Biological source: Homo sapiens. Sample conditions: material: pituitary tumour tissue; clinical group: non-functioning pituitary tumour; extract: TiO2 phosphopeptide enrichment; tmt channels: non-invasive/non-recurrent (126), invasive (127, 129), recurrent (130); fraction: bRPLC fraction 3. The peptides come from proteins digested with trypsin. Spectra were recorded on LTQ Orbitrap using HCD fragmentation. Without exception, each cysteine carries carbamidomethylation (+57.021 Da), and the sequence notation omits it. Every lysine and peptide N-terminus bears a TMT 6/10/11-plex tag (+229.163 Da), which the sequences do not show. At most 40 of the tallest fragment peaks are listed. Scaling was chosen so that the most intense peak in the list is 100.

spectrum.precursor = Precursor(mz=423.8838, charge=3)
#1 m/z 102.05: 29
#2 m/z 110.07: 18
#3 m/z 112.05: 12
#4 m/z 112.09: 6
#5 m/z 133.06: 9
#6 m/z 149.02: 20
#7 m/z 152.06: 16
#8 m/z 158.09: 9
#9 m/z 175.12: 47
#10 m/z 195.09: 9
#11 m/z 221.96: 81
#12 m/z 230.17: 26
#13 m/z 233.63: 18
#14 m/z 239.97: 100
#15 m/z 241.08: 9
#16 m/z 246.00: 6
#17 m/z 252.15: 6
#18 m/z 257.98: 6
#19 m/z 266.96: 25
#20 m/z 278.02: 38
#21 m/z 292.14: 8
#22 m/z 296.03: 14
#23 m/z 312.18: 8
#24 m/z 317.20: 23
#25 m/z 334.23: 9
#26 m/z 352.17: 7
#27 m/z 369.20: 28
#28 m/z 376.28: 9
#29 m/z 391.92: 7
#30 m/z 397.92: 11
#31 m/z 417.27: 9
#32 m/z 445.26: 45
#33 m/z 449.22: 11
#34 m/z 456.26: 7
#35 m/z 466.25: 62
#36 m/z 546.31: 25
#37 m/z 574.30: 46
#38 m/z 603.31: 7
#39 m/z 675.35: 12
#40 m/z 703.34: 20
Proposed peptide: SQEETPGHR (99%)
PTMs: only the fixed ones | Theoretical neutral mass: 1268.6312 Da | Precursor error: -1.3 ppm | Share of listed intensity explained: 54% | Backbone bonds with an ion: 8 of 8 | Source protein: Neurosecretory protein VGF (VGF, O15240) | Position in protein: 420-428 | Observed mass: 1268.630 Da
Peak labels:
  102.05 E immonium
  110.07 H immonium
  112.09 R-NH3 immonium
  158.09 y1-NH3
  175.12 y1
  195.09 int GH
  230.17 tag ion
  233.63 y4^2
  292.14 int PGH
  312.18 y2
  317.20 b1
  352.17 y3-NH3
  369.20 y3
  417.27 a2
  445.26 b2
  449.22 y4-NH3
  466.25 y4
  546.31 a3
  574.30 b3
  675.35 a4
  703.34 b4